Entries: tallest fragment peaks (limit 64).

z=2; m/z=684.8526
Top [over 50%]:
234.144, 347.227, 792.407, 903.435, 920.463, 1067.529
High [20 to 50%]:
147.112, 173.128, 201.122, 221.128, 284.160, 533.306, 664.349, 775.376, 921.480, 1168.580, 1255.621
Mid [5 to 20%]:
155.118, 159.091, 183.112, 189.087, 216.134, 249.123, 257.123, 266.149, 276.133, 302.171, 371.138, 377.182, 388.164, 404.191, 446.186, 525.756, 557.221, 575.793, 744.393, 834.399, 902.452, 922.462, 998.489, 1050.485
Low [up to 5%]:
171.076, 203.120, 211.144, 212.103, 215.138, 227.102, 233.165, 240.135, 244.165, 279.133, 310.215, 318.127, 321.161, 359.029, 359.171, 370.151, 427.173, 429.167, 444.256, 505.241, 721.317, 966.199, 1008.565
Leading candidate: LSTFQQMWISK (0.99)
Mods: none; Monoisotopic mass: 1367.6908 Da; Measured neutral mass: 1367.691 Da; Cleavage: one end was not made by the enzyme; Residues the ladder does not order: none
Labelled peaks:
ion	m/z
y1	147.112
immonium W	159.091
ST-H2O internal	171.076
a2	173.128
b2-H2O	183.112
ST internal	189.087
b2	201.122
y2-H2O	216.134
TF-CO internal	221.128
y2	234.144
TF internal	249.123
QQ internal	257.123
FQ internal	276.133
b3-H2O	284.160
b3	302.171
MW internal	318.127
y3	347.227
TFQ-H2O internal	359.171
TFQ internal	377.182
QQM internal	388.164
FQQ internal	404.191
QMW internal	446.186
TFQQ internal	505.241
y8-NH3 2+	525.756
y4	533.306
y9-H2O 2+	575.793
y5	664.349
y6-NH3	775.376
y6	792.407
y7-H2O	902.452
y7-NH3	903.435
y7	920.463
y8	1067.529
y9	1168.580
y10	1255.621

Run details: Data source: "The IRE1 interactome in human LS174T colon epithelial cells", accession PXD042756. Organism of origin: Homo sapiens. Digestion: trypsin. The mass spectrometer used for acquisition was Q Exactive. The software merged each recognised isotope cluster into one peak at charge 1.